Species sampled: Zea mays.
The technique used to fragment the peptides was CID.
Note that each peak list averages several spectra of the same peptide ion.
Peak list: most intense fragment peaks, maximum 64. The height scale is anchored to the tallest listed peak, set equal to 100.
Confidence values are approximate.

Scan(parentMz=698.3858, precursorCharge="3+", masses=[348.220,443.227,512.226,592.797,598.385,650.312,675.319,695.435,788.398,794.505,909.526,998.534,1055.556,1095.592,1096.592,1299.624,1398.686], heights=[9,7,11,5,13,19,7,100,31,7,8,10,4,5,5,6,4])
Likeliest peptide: LFYHNLPLGEDVPPLQLK, probability 99%
Mods: none; Elemental formula: C100H153N23O26; Intensity explained: 100%; Order not fixed by the main ion series: L1-N5, P14-K18
Fragment annotation: 695.435 is y6, 788.398 is b6, 650.312 is b11++, 598.385 is y5, 512.226 is int PLGED, 998.534 is b8, 348.220 is y6++, 909.526 is y8, 443.227 is b7++, 675.319 is b5, 794.505 is y7, 1299.624 is b11, 1096.592 is y10 iso1, 1095.592 is y10, 592.797 is b10++, 1055.556 is b9, 1398.686 is b12